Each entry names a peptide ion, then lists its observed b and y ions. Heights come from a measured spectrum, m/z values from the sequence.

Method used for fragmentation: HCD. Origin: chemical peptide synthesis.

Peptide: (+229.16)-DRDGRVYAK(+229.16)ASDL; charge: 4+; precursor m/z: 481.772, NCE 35
132.10 Th / 749 <y1>;
247.13 Th / 500 <y2>;
251.15 Th / 333 <b2^2>;
277.15 Th / 333 <b5^3>;
308.67 Th / 583 <b3^2>;
345.20 Th / 666 <b1>;
415.23 Th / 166 <b5^2>;
507.30 Th / 250 <b9^3>;
527.30 Th / 500 <y12^3>;
530.98 Th / 333 <b10^3>;
546.29 Th / 666 <b7^2>;
559.99 Th / 500 <b11^3>;
598.33 Th / 999 <b12^3>;
616.33 Th / 250 <b3>;
654.88 Th / 416 <y10^2>;
712.39 Th / 166 <y11^2>;
762.46 Th / 83 <y5>;
833.49 Th / 83 <y6>

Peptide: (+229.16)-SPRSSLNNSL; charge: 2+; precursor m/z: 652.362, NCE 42
132.10 Th / 333 <y1>;
219.13 Th / 500 <y2>;
317.20 Th / 999 <b1>;
333.18 Th / 64 <y3>;
372.71 Th / 295 <b5^2>;
429.26 Th / 115 <b6^2>;
447.22 Th / 38 <y4>;
486.28 Th / 833 <b7^2>;
543.30 Th / 897 <b8^2>;
570.36 Th / 51 <b3>;
586.81 Th / 371 <b9^2>;
744.42 Th / 77 <b5>;
857.50 Th / 128 <b6>;
971.55 Th / 359 <b7>;
987.52 Th / 461 <y9>;
1085.59 Th / 115 <b8>

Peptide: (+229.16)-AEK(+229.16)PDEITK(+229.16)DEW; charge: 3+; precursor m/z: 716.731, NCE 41
205.10 Th / 20 <y1>;
301.21 Th / 230 <b1>;
394.26 Th / 160 <b3^2>;
430.25 Th / 470 <b2>;
442.78 Th / 30 <b4^2>;
500.30 Th / 999 <b5^2>;
564.82 Th / 390 <b6^2>;
621.36 Th / 130 <b7^2>;
671.88 Th / 70 <b8^2>;
787.51 Th / 150 <b3>;
806.42 Th / 160 <y4>;
859.97 Th / 20 <y10^2>;
907.47 Th / 240 <y5>;
924.49 Th / 30 <y11^2>;
999.59 Th / 180 <b5>;
1020.56 Th / 80 <y6>;
1128.63 Th / 110 <b6>;
1149.60 Th / 170 <y7>;
1241.71 Th / 40 <b7>;
1264.63 Th / 30 <y8>;
1361.68 Th / 270 <y9>

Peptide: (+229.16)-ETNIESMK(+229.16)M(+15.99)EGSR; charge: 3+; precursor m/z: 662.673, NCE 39
175.12 Th / 908 <y1>;
319.17 Th / 908 <y3>;
359.21 Th / 636 <b1>;
448.22 Th / 272 <y4>;
460.26 Th / 272 <b2>;
574.30 Th / 999 <b3>;
585.79 Th / 91 <y8^2>;
687.39 Th / 545 <b4>;
696.38 Th / 545 <b8^2>;
816.43 Th / 363 <b5>;
903.46 Th / 182 <b6>

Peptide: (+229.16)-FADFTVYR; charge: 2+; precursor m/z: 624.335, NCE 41
175.12 Th / 759 <y1>;
338.18 Th / 130 <y2>;
377.24 Th / 240 <b1>;
437.25 Th / 70 <y3>;
448.28 Th / 170 <b2>;
538.30 Th / 60 <y4>;
563.30 Th / 999 <b3>;
685.37 Th / 659 <y5>;
710.37 Th / 450 <b4>;
800.39 Th / 60 <y6>;
811.42 Th / 400 <b5>;
871.43 Th / 120 <y7>;
910.49 Th / 70 <b6>